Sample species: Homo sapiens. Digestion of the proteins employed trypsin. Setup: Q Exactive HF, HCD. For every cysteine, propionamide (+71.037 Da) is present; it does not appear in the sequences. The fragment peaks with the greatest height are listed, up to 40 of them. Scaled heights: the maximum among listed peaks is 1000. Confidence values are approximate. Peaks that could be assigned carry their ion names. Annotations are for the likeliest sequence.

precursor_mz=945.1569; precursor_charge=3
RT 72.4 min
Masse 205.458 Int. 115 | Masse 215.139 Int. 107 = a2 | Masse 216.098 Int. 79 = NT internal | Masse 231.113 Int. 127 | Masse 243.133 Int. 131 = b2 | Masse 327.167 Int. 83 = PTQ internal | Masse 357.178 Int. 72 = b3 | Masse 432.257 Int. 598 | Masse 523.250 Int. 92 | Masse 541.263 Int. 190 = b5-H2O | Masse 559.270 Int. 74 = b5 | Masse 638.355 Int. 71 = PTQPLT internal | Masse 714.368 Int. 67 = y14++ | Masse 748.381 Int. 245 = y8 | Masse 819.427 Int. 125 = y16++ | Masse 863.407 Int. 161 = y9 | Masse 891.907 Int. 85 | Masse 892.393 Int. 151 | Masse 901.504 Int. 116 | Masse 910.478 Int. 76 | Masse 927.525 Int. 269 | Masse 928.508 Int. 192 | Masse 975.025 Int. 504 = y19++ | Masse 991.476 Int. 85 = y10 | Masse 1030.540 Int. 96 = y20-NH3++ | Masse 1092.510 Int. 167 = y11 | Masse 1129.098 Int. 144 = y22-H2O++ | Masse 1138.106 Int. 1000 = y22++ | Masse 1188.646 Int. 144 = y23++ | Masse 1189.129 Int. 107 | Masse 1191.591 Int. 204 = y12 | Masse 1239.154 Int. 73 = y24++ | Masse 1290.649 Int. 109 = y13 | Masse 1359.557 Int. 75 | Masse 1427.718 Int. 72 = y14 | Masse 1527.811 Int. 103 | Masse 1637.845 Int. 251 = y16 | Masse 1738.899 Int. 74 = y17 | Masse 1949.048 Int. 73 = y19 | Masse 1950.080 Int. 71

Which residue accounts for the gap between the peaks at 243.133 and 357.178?
It works out to 114.045, which fits asparagine (N) (residue mass 114.043).

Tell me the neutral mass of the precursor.
2832.449 Da, which is the difference m/z − 1.00728 multiplied by 3.

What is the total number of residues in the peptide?
It has 27 residues.

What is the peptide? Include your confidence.
LENTTPTQPLTPLHVVTQN(deam)GAEASSVK, 0.98

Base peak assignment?
Identity of m/z 1138.106: y22++ - the last 22 residues (PTQPLTPLHVVTQNGAEASSVK), charge 2+.

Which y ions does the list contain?
y8, y9, y10, y11, y12, y13, y14, y16, y17, y19, y22, y23 and y24.

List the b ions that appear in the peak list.
b2, b3 and b5.